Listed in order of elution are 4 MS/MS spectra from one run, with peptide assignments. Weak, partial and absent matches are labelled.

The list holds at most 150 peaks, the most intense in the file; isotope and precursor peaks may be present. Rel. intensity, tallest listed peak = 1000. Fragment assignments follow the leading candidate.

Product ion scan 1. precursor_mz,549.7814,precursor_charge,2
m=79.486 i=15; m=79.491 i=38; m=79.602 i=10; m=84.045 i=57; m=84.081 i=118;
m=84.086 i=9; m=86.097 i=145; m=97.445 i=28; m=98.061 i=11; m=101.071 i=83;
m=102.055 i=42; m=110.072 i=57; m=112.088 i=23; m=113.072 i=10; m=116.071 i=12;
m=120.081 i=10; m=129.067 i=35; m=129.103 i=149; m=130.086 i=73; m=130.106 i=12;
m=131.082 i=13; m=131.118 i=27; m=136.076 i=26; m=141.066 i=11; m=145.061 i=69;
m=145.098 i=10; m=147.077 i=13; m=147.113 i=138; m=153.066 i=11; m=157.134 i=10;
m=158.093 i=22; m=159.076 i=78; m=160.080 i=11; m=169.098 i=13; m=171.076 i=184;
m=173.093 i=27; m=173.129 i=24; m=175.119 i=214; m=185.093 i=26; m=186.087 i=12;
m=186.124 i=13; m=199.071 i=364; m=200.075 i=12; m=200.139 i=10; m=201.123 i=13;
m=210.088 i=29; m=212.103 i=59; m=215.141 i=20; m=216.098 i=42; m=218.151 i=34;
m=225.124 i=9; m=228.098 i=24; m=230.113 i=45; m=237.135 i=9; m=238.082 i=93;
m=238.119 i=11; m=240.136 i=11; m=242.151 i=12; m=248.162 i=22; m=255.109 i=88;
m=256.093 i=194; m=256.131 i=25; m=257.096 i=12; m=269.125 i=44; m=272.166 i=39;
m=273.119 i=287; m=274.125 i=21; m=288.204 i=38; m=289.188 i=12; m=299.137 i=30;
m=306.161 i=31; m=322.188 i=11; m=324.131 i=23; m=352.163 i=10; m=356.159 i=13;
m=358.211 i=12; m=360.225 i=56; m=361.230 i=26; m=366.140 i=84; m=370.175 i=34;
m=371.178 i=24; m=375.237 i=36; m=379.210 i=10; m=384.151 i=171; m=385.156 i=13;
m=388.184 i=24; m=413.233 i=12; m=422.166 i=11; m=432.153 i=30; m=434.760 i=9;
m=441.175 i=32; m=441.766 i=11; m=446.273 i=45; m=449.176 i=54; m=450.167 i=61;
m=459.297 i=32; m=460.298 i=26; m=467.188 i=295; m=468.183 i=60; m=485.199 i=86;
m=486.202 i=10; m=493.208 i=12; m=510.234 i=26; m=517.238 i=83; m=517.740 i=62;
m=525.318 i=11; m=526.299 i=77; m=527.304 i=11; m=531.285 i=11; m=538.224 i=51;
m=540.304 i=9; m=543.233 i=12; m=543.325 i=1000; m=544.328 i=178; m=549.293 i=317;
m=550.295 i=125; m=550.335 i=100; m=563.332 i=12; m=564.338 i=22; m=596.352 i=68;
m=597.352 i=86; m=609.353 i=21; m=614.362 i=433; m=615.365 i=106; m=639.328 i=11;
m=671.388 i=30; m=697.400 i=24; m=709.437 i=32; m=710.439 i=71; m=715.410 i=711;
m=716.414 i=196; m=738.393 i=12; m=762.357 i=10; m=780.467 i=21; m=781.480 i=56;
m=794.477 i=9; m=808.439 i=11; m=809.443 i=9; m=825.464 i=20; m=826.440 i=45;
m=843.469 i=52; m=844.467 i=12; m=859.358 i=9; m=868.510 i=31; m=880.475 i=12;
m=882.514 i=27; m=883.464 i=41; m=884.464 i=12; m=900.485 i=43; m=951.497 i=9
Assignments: 175.119: y1 | 288.204: y2 | 375.237: y3 | 446.273: y4 | 543.325: y5 | 272.166: y5(2+) | 614.362: y6 | 715.410: y7 | 358.211: y7(2+) | 843.469: y8 | 900.485: y9 | 199.071: b2 | 256.093: b3 | 384.151: b4 | 485.199: b5 | 158.093: y1-NH3 | 525.318: y5-H2O | 526.299: y5-NH3 | 596.352: y6-H2O | 697.400: y7-H2O | 825.464: y8-H2O | 826.440: y8-NH3 | 413.233: y8-H2O(2+) | 883.464: y9-NH3 | 238.082: b3-H2O | 366.140: b4-H2O | 467.188: b5-H2O | 538.224: b6-H2O | 171.076: a2 | 228.098: a3 | 356.159: a4 | 131.082: internal AS-CO | 141.066: internal AS-H2O | 145.098: internal TA-CO | 159.076: internal AS | 169.098: internal AP | 173.093: internal TA | 173.129: internal SI-CO | 186.087: internal GQ | 201.123: internal SI | 212.103: internal QT-H2O | 230.113: internal QT | 238.119: internal PAS-H2O | 240.136: internal APA | 256.131: internal PAS | 84.045: imm Q-NH3 | 86.097: imm L/I | 101.071: imm Q | 112.088: imm R-NH3 | 160.080: internal AS 13C | 200.075: b2 13C | 257.096: b3 13C | 385.156: b4 13C | 486.202: b5 13C | 527.304: y5-NH3 13C | 544.328: y5 13C | 615.365: y6 13C | 716.414: y7 13C | 844.467: y8 13C | 884.464: y9-NH3 13C
Best match: (+26)-DGGQTAPASIR [very likely, 85%]

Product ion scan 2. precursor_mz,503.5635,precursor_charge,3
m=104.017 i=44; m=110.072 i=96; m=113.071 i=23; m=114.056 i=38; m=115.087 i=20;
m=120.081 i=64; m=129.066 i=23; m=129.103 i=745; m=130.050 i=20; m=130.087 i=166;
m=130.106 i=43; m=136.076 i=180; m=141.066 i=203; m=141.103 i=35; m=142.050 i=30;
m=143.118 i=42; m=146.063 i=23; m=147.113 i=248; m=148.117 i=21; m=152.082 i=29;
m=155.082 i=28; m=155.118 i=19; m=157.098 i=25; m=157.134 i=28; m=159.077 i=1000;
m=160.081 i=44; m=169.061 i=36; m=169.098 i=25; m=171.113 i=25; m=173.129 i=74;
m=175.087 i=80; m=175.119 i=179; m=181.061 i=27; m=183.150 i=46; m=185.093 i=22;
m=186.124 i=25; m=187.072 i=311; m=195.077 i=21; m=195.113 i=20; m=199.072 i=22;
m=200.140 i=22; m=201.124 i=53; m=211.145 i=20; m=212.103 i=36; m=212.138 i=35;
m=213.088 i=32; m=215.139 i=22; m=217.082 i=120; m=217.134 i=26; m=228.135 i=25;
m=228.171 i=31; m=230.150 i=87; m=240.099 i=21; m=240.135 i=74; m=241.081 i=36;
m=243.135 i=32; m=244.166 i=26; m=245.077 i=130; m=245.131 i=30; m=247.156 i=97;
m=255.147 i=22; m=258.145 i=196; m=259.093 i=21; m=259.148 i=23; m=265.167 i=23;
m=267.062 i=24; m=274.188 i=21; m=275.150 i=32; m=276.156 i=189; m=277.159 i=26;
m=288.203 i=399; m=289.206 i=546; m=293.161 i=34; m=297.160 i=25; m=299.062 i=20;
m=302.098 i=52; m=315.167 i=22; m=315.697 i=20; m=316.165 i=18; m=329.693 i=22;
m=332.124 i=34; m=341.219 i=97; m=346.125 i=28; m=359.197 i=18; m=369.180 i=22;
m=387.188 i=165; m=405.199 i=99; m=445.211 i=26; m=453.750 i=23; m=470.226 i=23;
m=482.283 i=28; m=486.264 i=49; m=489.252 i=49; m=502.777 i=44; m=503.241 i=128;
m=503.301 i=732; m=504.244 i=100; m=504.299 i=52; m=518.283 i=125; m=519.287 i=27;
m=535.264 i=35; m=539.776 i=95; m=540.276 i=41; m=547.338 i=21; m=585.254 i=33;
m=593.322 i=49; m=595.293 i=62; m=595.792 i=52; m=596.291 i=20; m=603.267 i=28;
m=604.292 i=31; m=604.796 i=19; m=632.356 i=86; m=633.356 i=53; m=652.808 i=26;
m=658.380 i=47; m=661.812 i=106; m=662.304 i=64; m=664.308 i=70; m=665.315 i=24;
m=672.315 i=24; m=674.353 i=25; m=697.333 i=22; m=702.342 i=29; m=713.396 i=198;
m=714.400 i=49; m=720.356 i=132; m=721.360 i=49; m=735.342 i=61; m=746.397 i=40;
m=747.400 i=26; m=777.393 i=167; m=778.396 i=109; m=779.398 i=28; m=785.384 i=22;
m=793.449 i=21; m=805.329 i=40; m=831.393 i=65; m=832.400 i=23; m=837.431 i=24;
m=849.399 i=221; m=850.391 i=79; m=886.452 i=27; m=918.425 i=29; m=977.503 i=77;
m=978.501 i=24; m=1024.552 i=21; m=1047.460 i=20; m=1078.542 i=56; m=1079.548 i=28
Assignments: 147.113: y1 | 276.156: y2 | 405.199: y3 | 518.283: y4 | 720.356: y5 | 849.399: y6 | 977.503: y7 | 489.252: y7(2+) | 1078.542: y8 | 539.776: y8(2+) | 604.292: y9(2+) | 661.812: y10(2+) | 697.333: y11(2+) | 187.072: b2 | 302.098: b3 | 129.103: y1-H2O | 130.087: y1-NH3 | 258.145: y2-H2O | 387.188: y3-H2O | 702.342: y5-H2O | 831.393: y6-H2O | 595.293: y9-H2O(2+) | 652.808: y10-H2O(2+) | 169.061: b2-H2O | 159.077: a2 | 346.125: internal DET | 445.211: internal EW(ox)I | 130.106: y1-H2O 13C | 148.117: y1 13C | 160.081: a2 13C | 259.148: y2-H2O 13C | 277.159: y2 13C | 519.287: y4 13C | 540.276: y8(2+) 13C | 595.792: y9-H2O(2+) 13C | 596.291: y9-H2O(2+) 13C2 | 604.796: y9(2+) 13C | 721.360: y5 13C | 832.400: y6-H2O 13C | 978.501: y7 13C | 1079.548: y8 13C
Best match: DADETKEW(ox)IEEK [likely, 75%]

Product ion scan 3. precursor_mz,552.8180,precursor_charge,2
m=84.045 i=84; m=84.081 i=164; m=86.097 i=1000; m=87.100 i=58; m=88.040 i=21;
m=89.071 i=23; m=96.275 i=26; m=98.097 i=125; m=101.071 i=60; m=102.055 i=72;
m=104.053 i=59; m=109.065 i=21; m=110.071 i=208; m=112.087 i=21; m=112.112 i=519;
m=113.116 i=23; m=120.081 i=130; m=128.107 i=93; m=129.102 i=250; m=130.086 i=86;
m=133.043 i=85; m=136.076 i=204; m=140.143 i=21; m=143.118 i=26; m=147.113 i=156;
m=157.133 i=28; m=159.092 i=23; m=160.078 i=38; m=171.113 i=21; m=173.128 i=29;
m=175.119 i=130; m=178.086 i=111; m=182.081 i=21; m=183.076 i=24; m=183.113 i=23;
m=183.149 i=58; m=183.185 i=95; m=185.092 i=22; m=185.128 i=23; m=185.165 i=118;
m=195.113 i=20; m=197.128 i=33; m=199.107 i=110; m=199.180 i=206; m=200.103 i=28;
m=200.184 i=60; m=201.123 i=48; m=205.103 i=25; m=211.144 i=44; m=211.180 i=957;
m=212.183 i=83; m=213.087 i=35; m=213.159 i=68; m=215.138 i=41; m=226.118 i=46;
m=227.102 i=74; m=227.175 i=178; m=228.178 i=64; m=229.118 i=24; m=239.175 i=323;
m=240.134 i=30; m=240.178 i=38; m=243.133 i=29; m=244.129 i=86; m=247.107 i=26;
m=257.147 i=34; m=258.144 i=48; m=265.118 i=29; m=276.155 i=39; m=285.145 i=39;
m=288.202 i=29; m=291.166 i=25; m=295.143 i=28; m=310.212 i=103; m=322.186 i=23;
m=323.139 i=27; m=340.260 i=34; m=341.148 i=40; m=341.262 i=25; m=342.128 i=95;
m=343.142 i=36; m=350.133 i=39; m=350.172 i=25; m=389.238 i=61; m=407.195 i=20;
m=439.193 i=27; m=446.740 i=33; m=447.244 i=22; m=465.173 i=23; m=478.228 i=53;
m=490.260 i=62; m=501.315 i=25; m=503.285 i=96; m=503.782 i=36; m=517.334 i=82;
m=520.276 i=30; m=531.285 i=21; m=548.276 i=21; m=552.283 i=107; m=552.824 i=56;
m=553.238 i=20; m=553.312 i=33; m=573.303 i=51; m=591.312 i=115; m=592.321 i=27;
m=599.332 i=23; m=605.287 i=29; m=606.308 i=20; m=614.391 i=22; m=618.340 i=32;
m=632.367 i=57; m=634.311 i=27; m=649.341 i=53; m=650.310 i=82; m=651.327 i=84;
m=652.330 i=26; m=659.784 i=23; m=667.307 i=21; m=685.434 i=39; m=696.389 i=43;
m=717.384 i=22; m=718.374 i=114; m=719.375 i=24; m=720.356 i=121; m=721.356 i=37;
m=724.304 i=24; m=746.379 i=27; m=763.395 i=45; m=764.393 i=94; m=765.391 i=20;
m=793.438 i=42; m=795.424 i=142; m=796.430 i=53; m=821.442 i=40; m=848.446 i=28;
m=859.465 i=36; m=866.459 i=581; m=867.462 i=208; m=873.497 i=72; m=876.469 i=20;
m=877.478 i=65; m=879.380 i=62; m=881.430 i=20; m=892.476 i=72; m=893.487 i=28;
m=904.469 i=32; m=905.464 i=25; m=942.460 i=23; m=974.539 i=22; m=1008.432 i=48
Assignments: none made
Best match: unknown

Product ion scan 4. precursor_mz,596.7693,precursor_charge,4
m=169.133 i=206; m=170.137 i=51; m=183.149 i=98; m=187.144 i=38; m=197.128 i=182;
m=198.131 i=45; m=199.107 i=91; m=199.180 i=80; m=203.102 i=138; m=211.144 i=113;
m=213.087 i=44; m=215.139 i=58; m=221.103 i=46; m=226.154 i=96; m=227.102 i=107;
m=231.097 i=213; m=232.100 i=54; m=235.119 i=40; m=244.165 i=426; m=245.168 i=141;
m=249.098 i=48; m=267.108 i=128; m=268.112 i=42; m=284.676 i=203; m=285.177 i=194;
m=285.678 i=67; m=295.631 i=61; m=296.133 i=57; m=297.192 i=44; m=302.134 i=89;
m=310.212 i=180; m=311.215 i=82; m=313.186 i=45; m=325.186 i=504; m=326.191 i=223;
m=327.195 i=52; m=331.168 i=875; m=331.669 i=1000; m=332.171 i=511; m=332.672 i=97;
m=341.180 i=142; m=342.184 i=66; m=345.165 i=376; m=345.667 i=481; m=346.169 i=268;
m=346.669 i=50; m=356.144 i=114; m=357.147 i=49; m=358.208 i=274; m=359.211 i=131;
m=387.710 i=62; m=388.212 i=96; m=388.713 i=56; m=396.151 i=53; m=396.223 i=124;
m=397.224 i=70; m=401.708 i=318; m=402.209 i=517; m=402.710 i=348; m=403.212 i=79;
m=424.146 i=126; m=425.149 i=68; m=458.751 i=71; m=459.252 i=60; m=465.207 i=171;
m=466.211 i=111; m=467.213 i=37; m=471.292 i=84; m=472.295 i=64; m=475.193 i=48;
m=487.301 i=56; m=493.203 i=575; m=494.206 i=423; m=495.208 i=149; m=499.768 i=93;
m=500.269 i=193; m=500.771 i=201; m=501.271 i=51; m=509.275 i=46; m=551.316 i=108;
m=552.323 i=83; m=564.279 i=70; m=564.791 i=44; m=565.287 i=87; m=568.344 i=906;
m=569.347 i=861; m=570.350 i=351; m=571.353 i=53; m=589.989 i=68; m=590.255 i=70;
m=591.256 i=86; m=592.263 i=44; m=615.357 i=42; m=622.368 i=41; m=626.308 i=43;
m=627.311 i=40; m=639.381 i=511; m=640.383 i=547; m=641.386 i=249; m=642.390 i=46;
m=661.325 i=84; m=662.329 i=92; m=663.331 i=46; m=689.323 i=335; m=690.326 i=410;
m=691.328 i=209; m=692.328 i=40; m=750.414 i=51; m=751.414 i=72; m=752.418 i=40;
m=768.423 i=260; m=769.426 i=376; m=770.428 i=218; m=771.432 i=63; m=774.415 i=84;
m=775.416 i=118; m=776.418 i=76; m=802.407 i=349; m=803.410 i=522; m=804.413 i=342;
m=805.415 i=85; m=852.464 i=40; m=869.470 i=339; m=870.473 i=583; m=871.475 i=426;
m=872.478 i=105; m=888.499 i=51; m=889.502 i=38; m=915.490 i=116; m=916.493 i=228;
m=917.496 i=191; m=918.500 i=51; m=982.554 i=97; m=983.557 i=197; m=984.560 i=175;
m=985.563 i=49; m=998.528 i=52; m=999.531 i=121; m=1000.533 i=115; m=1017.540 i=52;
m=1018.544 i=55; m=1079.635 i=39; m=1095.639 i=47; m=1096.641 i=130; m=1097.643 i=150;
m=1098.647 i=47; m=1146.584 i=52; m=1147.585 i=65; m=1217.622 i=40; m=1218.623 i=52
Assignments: none made
Best match: unassigned

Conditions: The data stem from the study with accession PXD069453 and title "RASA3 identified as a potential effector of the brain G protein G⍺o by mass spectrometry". The biological material was derived from Mus musculus. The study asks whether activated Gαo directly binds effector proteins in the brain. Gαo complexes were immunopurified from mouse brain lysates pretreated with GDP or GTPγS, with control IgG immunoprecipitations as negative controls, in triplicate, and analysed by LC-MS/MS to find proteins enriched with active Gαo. Experimental condition: material: whole brain lysate immunoprecipitate; treatment: anti-Gαo IP, GTPγS; dose: 100 µM nucleotide; extract: gel plug in-gel tryptic digest. Protease for the digest: trypsin. Instrument and fragmentation method: Q Exactive Plus, HCD.